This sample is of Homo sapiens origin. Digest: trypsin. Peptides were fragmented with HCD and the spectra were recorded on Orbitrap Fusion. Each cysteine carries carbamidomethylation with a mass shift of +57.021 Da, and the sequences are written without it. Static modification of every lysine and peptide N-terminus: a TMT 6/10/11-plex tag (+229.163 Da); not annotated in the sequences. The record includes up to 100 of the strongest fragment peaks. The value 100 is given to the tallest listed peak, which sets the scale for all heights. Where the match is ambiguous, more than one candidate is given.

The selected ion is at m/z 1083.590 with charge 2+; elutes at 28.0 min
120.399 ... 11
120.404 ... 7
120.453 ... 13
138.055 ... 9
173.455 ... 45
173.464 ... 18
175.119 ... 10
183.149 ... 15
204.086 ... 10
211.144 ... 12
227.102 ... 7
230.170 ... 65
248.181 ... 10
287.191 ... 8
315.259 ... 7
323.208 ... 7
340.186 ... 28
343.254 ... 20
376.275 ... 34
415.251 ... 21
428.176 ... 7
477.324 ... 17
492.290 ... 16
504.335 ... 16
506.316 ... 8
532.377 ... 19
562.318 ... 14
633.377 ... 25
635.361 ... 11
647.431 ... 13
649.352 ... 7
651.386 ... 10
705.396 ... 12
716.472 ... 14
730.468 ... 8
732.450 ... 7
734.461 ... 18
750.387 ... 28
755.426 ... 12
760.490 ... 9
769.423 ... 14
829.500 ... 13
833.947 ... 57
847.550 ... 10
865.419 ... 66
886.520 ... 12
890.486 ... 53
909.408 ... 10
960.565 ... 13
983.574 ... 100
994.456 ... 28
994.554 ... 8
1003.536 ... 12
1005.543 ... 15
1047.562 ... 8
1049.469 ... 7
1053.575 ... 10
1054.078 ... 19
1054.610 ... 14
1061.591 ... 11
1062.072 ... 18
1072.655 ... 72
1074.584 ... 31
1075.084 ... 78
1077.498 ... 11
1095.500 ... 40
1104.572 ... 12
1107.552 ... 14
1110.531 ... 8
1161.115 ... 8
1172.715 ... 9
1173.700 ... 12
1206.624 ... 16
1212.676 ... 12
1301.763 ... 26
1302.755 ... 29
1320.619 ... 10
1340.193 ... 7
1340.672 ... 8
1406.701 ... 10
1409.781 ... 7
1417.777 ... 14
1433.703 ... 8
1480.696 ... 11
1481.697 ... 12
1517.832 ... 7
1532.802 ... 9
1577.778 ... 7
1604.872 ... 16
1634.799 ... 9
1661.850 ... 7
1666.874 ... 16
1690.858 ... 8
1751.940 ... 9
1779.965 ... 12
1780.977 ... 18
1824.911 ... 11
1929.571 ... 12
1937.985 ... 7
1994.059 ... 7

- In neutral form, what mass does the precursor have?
  It is 2165.165 Da, since (m/z − 1.00728) × 2 gives that value.

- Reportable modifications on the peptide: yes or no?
  No modifications to list.

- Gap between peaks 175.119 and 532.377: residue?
  Here the gap is 357.258, a match for lysine (K) with a TMT 6/10/11-plex tag with its residue mass of 357.258.

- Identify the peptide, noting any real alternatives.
  GQFSTDELVAEVEKR
Confidence: firm

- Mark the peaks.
  175.119,y1+
230.170,tag ion
287.191,b1+
415.251,b2+
532.377,y2+
562.318,b3+
649.352,b4+
651.386,y9++
760.490,y4+
865.419,b6+
960.565,y6+
994.456,b7+
1074.584,precursor-H2O++
1075.084,precursor-NH3++
1107.552,b8+
1172.715,y8+
1206.624,b9+
1301.763,y9+
1406.701,b11+
1517.832,y11+
1604.872,y12+
1634.799,b13+
1751.940,y13+
Likely interfering peptide: LYEDDETPGALSGLTK [z=2] - y1+ 376.275, y2+ 477.324, b2+ 506.316, b3+ 635.361, y4+ 647.431, y5+ 734.461, b4+ 750.387, y6+ 847.550, y9+ 1072.655, b7+ 1095.500, y10+ 1173.700, y11+ 1302.755, b10+ 1320.619, y12+ 1417.777, b11+ 1433.703, y13+ 1532.802, y14+ 1661.850, y15+ 1824.911